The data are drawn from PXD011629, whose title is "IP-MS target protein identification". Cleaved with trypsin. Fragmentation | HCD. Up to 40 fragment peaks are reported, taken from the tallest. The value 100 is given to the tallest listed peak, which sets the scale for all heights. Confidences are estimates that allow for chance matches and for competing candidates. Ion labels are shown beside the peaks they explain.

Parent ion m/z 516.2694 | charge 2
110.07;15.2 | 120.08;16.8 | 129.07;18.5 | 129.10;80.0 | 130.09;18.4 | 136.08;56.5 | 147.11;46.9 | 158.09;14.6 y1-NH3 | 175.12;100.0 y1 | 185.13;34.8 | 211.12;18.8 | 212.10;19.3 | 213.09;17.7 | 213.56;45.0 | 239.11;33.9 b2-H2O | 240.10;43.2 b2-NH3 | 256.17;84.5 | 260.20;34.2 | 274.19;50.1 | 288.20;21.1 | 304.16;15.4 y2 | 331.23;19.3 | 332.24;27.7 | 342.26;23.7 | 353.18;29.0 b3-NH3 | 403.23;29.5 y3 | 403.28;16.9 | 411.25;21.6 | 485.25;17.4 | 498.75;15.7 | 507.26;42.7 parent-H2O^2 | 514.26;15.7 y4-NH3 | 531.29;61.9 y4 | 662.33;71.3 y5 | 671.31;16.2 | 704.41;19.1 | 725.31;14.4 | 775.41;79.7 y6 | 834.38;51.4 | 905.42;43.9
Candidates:
- QQLMQVER: firm
PTMs: none
Molecular formula: C42H74N14O14S
Theoretical neutral mass: 1030.5230 Da
Error: +1.2 ppm
Bond coverage: 6 of 7
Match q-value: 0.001
Precursor neutral mass: 1030.524 Da